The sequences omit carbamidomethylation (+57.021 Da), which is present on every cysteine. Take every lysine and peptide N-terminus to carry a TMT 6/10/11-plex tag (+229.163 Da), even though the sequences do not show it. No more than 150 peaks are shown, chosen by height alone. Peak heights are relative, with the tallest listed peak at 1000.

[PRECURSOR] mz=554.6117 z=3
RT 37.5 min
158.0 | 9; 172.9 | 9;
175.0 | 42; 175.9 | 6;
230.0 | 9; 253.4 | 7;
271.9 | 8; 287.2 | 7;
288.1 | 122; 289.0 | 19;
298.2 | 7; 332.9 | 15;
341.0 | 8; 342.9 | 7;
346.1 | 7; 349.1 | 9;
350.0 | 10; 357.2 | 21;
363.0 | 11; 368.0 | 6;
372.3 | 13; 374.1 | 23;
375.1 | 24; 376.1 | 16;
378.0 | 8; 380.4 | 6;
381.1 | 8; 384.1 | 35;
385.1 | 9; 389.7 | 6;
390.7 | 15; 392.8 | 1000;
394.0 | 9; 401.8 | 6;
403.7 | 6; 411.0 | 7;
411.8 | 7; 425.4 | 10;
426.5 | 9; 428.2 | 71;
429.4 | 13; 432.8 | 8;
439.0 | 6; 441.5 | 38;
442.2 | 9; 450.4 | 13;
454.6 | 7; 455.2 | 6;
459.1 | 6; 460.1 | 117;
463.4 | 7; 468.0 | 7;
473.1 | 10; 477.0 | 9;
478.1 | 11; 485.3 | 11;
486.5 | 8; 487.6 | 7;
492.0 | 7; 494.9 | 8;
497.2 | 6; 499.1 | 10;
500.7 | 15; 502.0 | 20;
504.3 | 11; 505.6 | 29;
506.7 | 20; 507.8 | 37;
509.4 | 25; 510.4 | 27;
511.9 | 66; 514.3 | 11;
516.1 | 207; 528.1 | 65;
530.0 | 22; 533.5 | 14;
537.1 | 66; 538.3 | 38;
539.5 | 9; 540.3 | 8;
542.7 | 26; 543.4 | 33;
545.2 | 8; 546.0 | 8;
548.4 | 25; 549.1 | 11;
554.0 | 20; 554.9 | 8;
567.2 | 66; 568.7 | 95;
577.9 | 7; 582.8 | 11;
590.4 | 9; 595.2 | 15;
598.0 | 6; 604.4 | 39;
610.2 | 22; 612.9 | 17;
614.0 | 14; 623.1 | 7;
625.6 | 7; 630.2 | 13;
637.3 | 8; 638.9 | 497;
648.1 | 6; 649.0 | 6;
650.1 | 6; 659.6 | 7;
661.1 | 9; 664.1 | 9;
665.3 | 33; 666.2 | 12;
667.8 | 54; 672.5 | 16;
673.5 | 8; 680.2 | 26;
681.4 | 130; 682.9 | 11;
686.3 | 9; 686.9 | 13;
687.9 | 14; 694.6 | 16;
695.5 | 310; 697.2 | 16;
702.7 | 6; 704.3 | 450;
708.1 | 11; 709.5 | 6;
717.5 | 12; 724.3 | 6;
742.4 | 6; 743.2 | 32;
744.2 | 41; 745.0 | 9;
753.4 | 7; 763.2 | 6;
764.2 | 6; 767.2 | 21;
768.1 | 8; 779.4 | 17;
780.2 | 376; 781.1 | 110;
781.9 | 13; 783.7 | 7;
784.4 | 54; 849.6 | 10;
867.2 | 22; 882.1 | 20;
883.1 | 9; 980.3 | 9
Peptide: GSYQDSLRAS[+79.9663]IR [probable] or GSYQDS[+79.9663]LRASIR [outside chance]
The site of the modification is ambiguous.
Modifications: phosphorylation on S10; Formula: C64[13C]4H114N20[15N]O25P; Precursor mass error: -0.3 ppm; Bonds covered: 9 of 11
Matched peaks (best match):
175.0	y1
288.1	y2
357.2	y3-H3PO4
374.1	b2
392.8	y7-H3PO4^2
428.2	y4-H3PO4
429.4	y4-H3PO4 isotope
441.5	y7^2
537.1	b3
568.7	b8^2
604.4	b9^2
638.9	b10-H3PO4^2
665.3	b4
666.2	b4 isotope
695.5	b11-H3PO4^2
744.2	b11^2
780.2	b5
781.1	b5 isotope
784.4	y7-H3PO4
867.2	b6

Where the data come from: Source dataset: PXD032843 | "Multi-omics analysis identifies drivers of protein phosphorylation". Sample from Mus musculus. The sample: strain: Collaborative Cross strains (mixed in multiplex); material: liver; treatment: fasted 6 hours; extract: Fe-NTA phosphopeptide enrichment; multiplexed samples: male and female mice of 58 Collaborative Cross strains plus pooled reference. Protease for the digest: trypsin. Dissociation method: CID. Expect fragment mass errors of up to 0.5 m/z.